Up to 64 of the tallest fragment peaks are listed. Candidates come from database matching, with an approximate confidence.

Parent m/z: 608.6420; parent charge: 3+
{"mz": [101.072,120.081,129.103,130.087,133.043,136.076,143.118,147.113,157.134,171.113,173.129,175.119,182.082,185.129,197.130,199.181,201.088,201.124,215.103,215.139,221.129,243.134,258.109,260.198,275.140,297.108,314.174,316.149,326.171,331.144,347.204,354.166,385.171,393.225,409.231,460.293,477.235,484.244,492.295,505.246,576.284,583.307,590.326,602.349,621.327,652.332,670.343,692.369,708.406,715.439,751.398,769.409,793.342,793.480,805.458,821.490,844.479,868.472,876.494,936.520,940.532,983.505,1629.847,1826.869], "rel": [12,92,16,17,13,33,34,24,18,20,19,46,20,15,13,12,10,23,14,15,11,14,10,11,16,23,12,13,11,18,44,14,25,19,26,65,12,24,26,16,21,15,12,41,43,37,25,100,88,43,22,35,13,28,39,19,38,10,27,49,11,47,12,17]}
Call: AVC(+57.02)MIANSTAIAEVFAR (99%)
Mods: carbamidomethylation on C3 | Chemical formula: C78H130N22O24S2 | Monoisotopic mass: 1822.9070 Da | Precursor mass error: -1.5 ppm | Backbone bonds with an ion: 8 of 16 | Protein: Tubulin alpha chain (TB927.1.2340, Q4GYY5) | Neutral mass: 1822.904 Da | Order not shown by the fragments: A1-V2, M4-T9, A12-E13, F15-A16
Fragment ions: 120.08 (immonium F); 133.04 (immonium C(cam)); 143.12 (a2); 171.11 (b2); 175.12 (y1); 314.17 (int IAE); 331.14 (b3); 393.23 (y3); 492.30 (y4); 692.37 (y6); 805.46 (y7); 876.49 (y8)

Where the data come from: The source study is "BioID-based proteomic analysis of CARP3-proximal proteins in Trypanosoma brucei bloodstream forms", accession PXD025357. The sample was sourced from Trypanosoma brucei. Experimental condition: material: cells; time: bloodstream form. Digestion was done with trypsin. The instrument used was Q Exactive. Note that fragments of known charge are reported as if singly charged.